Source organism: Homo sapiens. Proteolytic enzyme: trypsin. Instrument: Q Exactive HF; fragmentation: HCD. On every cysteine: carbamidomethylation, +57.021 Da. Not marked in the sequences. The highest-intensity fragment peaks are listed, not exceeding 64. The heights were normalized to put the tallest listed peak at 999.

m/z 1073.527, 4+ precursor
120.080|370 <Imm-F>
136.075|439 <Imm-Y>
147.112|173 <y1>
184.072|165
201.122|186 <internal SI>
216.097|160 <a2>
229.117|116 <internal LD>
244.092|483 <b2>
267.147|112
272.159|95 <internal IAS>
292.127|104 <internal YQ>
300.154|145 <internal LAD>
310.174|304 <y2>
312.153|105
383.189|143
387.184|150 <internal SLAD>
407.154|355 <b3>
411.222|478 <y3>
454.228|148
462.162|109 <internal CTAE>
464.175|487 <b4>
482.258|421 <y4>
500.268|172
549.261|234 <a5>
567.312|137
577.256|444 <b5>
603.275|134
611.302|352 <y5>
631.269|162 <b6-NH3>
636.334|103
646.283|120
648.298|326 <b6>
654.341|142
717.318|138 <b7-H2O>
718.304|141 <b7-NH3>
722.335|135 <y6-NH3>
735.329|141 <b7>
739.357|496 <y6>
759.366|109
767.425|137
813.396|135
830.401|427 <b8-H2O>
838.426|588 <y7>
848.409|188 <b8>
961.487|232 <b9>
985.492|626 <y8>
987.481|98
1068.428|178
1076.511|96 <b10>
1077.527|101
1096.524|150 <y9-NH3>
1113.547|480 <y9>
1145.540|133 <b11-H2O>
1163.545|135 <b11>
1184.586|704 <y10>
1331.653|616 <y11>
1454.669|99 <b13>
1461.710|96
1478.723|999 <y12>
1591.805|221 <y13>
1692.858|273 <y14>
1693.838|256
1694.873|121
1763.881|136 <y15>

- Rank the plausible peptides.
  NEYGIASILDSYQCTAEISLADLATIFFAQFVQEATYK [high]

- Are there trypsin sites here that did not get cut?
  Zero.

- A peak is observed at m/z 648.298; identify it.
  m/z 648.298 is labelled b6, which refers to the first 6 residues (NEYGIA), charge 1+.

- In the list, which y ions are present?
  y1, y2, y3, y4, y5, y6, y7, y8, y9, y10, y11, y12, y13, y14 and y15.

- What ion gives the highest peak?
  The signal at m/z 1478.723 corresponds to y12, namely the last 12 residues (FFAQFVQEATYK), charge 1+.